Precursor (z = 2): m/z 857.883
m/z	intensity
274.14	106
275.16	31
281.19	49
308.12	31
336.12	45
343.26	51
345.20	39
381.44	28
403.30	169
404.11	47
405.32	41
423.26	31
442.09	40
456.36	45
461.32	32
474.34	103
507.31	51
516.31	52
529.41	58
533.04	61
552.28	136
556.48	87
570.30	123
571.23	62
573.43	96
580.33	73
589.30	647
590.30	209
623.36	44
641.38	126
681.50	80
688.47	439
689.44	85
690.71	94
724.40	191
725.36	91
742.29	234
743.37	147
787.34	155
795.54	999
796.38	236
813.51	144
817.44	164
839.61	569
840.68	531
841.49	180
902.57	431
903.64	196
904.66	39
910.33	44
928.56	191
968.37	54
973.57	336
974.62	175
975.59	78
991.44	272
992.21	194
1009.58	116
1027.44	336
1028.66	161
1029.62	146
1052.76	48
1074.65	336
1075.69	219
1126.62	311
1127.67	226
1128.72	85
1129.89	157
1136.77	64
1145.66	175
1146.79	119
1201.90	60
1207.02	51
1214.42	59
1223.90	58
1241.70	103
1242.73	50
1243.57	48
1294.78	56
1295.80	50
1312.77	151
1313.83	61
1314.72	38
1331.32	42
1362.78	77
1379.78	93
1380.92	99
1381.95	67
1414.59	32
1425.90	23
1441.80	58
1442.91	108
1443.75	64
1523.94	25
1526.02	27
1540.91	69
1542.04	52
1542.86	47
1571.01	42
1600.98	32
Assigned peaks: y2 274.14; y3 403.30; y4 474.34; y5 589.30; y6 688.47; y8 902.57; y9 973.57; y10 1074.65; y11 1145.66; y11^2 573.43; y13 1379.78; y13^2 690.71; b2 336.12; b3 423.26; b4 570.30; b5 641.38; b6 742.29; b7 813.51; b8 928.56; b9 1027.44; b10 1126.62; b11 1241.70; y4-18 456.36; y13-17 1362.78; b4-18 552.28; b5-18 623.36; b6-18 724.40; b8-18 910.33; a2 308.12; y3 iso1 404.11; y5 iso1 590.30; y6 iso1 689.44; b6-18 iso1 725.36; b6 iso1 743.37; y8 iso1 903.64; y9 iso1 974.62; y10 iso1 1075.69; y11 iso1 1146.79; b11 iso1 1242.73; y13 iso1 1380.92
Peptide matches:
1. (cam)-DYSM(ox)ATADVVDAEVR	85%
2. something unlisted	15%
PTMs: carbamidomethylation on the N-terminus and oxidation on M4; Calculated mass: 1713.7516 Da; Bond coverage: 12 of 14; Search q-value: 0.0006; Precursor neutral mass: 1713.751 Da

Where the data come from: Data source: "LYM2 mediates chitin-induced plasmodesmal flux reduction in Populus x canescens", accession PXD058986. The sample comes from Populus tremula x Populus alba. Sample conditions: strain: INRA 717-1B4; material: leaf; extract: chitin bead affinity pull-down, SDS-PAGE gel slice in-gel tryptic digest. Enzyme used for proteolysis: trypsin. The measurements were made on LTQ Orbitrap Velos. Fragments were measured at unit resolution, so match them within 0.5 m/z.